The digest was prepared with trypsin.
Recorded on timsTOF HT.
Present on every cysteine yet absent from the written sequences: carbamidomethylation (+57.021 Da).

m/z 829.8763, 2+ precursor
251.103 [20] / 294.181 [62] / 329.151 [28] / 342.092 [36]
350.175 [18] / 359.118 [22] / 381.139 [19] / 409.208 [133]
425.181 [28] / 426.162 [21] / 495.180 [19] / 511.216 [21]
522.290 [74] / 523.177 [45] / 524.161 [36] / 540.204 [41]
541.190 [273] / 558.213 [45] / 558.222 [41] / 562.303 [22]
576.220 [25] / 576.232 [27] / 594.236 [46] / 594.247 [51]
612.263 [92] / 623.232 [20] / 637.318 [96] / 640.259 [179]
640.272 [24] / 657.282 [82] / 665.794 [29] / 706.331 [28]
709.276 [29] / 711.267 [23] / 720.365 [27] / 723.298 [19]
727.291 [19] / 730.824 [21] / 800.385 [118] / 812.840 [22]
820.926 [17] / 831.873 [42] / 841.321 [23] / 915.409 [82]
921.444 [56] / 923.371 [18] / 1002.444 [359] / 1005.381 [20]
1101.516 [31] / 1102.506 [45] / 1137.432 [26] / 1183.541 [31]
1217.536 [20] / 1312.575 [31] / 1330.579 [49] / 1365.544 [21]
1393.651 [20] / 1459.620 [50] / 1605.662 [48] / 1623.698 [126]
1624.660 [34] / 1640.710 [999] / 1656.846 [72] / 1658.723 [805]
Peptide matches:
1. QAENDVSDYDIDFK, 0.90
Mods: none; Error: +16.4 ppm; Matched intensity: 54%; Cleavages seen: 10 of 13; Order not shown by the fragments: Q1-A2, N4-D5, F13-K14
Ion assignments: 294.181 is y_2+ +FK, 409.208 is y_3+ +D, 522.290 is y_4+ +I, 637.318 is y_5+ +D, 800.385 is y_6+ +Y, 915.409 is y_7+ +D, 1002.444 is y_8+ +S, 1101.516 is y_9+ +V, 1330.579 is y_11+ +ND, 665.794 is y_11++, 1459.620 is y_12+ +E, 558.213 is b_5+, 657.282 is b_6+ +V, 1137.432 is b_10+, 1365.544 is b_12+ +ID, 1312.575 is y_11-H2O+, 425.181 is b_4-H2O+, 426.162 is b_4-NH3+, 540.204 is b_5-H2O+, 541.190 is b_5-NH3+, 640.259 is b_6-NH3+, 727.291 is b_7-NH3+, 1005.381 is b_9-NH3+, 1658.723 is p+, 359.118 is int END